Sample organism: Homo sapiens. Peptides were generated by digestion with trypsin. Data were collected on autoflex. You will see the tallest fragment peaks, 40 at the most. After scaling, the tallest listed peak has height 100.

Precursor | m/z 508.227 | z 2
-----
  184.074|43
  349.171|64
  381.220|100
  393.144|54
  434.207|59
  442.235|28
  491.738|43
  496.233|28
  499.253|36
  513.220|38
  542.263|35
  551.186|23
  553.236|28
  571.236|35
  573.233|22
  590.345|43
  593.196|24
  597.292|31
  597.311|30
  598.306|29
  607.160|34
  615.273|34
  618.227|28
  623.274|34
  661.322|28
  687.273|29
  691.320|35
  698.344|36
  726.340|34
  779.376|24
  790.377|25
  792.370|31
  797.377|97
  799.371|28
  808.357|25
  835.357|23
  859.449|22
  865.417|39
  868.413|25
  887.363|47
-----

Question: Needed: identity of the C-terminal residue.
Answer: It is lysine (K).

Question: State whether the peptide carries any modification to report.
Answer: Yes, namely oxidation on M1.

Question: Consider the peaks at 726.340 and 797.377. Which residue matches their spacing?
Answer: Gap 71.037: alanine (A), residue mass 71.037.

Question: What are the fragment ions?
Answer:
| m/z | ion |
|---|---|
| 381.22 | y3 |
| 571.24 | b6-CH4SO |
| 597.29 | y5 |
| 726.34 | y6 |
| 797.38 | y7 |
| 868.41 | y8 |

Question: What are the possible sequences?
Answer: M[Oxidation]AAETDPHK
Reliability: confident, 99%